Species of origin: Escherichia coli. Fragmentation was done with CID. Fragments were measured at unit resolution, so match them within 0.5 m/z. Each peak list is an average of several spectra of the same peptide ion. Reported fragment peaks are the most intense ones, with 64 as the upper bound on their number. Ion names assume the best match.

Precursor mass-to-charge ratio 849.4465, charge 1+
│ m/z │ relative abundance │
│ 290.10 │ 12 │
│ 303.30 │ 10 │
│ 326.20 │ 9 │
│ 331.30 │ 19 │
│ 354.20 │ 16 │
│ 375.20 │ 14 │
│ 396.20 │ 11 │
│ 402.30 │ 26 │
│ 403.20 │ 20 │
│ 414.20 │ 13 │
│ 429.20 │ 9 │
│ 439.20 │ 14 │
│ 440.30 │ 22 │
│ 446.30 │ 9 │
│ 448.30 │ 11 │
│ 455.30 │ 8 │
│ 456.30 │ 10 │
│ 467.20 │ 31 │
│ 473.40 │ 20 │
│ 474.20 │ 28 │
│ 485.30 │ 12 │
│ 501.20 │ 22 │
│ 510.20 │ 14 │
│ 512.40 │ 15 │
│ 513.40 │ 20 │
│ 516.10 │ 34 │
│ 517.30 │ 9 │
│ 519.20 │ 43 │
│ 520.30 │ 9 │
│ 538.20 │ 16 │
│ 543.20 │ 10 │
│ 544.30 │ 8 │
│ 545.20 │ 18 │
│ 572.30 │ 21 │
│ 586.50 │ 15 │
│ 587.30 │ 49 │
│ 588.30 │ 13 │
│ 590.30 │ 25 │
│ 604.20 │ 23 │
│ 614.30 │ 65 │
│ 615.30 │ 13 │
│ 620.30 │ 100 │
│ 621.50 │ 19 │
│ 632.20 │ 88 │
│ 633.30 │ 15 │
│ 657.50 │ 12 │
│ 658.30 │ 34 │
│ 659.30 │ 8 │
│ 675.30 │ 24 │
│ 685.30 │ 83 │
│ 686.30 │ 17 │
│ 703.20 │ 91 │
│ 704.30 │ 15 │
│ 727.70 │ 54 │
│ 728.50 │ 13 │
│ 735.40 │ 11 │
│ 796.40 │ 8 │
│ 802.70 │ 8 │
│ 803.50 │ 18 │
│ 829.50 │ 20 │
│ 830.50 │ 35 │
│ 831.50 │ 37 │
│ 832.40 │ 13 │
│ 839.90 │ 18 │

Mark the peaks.
402.30 (y4), 473.40 (y5), 620.30 (y6), 735.40 (y7), 519.20 (b6), 632.20 (b7), 703.20 (b8), 501.20 (b6-18), 614.30 (b7-18), 685.30 (b8-18), 675.30 (a8), 831.50 (p-18), 520.30 (b6 13C), 615.30 (b7-18 13C), 633.30 (b7 13C), 686.30 (b8-18 13C), 704.30 (b8 13C)

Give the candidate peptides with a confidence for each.
#1 GGDFAALAK (prob. 0.99)

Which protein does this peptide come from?
Periplasmic chaperone PpiD (ppiD, P0ADY1), residues 292 to 300.

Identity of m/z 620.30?
The peak at m/z 620.30 is the ion y6, which here means the last 6 residues (FAALAK), charge 1+.

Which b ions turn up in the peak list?
b6, b7 and b8.

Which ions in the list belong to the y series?
y4, y5, y6 and y7.